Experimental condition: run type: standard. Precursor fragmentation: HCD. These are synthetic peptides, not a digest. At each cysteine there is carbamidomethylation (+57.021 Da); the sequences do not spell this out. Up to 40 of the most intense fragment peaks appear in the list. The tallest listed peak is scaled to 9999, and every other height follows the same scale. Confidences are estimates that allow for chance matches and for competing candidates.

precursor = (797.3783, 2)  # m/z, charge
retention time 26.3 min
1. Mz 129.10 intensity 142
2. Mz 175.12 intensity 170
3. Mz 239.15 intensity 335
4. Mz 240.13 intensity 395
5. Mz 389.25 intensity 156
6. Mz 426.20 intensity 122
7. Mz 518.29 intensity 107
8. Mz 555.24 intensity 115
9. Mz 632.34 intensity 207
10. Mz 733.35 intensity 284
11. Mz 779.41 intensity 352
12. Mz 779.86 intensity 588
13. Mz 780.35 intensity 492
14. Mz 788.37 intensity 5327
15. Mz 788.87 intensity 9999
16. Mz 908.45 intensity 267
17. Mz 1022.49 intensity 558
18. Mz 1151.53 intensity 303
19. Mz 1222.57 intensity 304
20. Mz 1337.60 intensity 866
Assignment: QKDAENEFNETLR [firm]
PTMs: none; Elemental formula: C66H104N20O26; Calculated monoisotopic mass: 1592.7431 Da; Precursor mass error: -0.6 ppm; Bonds covered: 11 of 12; Measured neutral mass: 1592.742 Da; Order taken from the database: T11-L12
Annotated peaks: y1 = 175.12; b2-H2O = 239.15; b2-NH3 = 240.13; y3 = 389.25; b4-NH3 = 426.20; y4 = 518.29; b5-NH3 = 555.24; y5 = 632.34; y12²⁺ = 733.35; y6 = 779.41; precursor-H2O²⁺ = 788.37; precursor-NH3²⁺ = 788.87; y7 = 908.45; y8 = 1022.49; y9 = 1151.53; y10 = 1222.57; y11 = 1337.60